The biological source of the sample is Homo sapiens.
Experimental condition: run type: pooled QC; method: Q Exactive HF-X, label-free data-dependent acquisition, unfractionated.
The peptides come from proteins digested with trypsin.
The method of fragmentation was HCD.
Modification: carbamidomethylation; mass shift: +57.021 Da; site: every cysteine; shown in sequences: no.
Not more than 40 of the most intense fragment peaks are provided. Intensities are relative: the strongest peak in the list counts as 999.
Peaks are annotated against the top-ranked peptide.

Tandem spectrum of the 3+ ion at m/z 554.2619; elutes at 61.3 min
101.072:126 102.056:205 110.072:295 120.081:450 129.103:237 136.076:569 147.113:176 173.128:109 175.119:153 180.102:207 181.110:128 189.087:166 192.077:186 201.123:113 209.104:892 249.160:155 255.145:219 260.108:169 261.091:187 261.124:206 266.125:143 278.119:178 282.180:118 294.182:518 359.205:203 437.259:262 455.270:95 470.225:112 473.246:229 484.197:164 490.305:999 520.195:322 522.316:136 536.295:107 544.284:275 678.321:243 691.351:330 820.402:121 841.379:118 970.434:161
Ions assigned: 175.12 is y1 +R; 359.21 is y3 +PS; 180.10 is y3++; 473.25 is y4 +N; 544.28 is y5 +A; 691.35 is y6 +F; 820.40 is y7 +E; 209.10 is b2 +AH; 678.32 is b7; 841.38 is b8 +Y; 970.43 is b9 +E; 181.11 is a2; 470.23 is internal PATAE; 102.06 is immonium E; 110.07 is immonium H; 120.08 is immonium F; 136.08 is immonium Y
Likeliest peptide: AHPATAEYEFANPSR
How sure: very high
Error: -0.2 ppm
Protein: Heat shock protein beta-2 (HSPB2, Q16082)
Order taken from the database: A1-H2, P3-E7, P13-S14